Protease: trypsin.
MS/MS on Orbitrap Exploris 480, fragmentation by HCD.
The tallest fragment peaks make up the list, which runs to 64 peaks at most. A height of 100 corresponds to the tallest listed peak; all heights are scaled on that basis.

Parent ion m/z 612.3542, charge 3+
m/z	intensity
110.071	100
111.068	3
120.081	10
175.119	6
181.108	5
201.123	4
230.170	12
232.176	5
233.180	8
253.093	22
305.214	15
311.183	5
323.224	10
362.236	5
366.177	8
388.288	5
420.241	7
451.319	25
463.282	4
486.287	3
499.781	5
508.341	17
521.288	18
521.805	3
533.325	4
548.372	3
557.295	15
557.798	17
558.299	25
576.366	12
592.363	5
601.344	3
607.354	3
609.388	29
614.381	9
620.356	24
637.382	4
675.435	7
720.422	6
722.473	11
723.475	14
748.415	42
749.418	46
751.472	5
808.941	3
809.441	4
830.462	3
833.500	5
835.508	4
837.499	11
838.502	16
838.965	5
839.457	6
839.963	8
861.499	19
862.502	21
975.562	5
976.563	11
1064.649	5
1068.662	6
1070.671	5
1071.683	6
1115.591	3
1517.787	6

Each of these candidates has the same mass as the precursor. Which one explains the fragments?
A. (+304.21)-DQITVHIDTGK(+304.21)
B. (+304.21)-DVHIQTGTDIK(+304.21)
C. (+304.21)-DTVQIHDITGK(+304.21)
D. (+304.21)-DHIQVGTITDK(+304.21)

C, which is (+304.21)-DTVQIHDITGK(+304.21). Count the b and y ions that match: 7 for A, 4 for B, 12 for C and 3 for D.

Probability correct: 99%
Identified fragments: 110.071 (imm H), 201.123 (int(TV)), 253.093 (int(HD)), 305.214 (intact tag), 366.177 (int(IHD)), 420.241 (b(1)), 451.319 (y(1)), 499.781 (b(6)^2), 508.341 (y(2)), 521.288 (b(2)), 557.295 (b(7)^2), 557.798 (b(7)^2+i), 592.363 (a(3)), 609.388 (y(3)), 620.356 (b(3)), 720.422 (a(4)), 722.473 (y(4)), 748.415 (b(4)), 833.500 (a(5)), 837.499 (y(5)), 861.499 (b(5))